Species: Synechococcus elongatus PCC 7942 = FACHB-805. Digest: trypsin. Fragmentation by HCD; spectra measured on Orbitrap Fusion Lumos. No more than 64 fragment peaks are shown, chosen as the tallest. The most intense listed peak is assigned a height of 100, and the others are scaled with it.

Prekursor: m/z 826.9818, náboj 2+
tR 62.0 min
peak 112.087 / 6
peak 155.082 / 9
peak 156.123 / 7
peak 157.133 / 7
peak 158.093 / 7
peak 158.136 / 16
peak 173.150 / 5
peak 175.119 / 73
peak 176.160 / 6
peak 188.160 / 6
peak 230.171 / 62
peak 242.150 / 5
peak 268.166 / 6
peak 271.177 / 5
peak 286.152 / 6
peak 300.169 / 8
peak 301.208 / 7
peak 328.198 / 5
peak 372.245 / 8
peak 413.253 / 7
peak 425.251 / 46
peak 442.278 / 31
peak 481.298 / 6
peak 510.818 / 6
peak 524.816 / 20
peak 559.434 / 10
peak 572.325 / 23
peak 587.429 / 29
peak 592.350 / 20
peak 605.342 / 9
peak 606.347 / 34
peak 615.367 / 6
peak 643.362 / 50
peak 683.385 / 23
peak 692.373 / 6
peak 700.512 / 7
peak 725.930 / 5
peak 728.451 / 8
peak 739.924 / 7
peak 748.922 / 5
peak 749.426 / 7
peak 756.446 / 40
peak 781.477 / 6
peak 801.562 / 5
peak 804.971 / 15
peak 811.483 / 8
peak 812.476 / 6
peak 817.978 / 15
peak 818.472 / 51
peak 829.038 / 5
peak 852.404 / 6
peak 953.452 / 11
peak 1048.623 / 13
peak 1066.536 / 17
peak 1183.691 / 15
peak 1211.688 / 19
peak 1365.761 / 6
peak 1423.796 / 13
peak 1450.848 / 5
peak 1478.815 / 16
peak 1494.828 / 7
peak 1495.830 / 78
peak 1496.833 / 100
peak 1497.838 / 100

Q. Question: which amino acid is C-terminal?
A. R = arginine.

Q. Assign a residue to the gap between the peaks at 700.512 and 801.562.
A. The difference is 101.050, which corresponds to threonine (T), residue mass 101.048.

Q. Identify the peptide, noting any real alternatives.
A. {"(+229.16)-K(+229.16)LTC(+57.02)SYPGIR": "99%"}

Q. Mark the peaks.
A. 112.09 Imm-R-NH3, 158.09 y1-NH3, 175.12 y1, 230.17 cleaved tag, 268.17 internal PGI, 271.18 y2-NH3, 328.20 y3-NH3, 425.25 y4-NH3, 442.28 y4, 524.82 b5^2, 559.43 a1, 587.43 b1, 605.34 y5, 606.35 b6^2, 683.39 b8^2, 692.37 y6, 700.51 b2, 739.92 b9^2, 801.56 b3, 817.98 precursor-H2O^2, 818.47 precursor-NH3^2, 852.40 y7, 953.45 y8, 1048.62 b5, 1066.54 y9, 1183.69 a6, 1211.69 b6, 1365.76 b8

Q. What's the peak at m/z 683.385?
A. m/z 683.385 is labelled b8^2, which refers to the first 8 residues (KLTCSYPG), charge 2+.

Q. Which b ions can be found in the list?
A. b1, b2, b3, b5, b6, b8 and b9.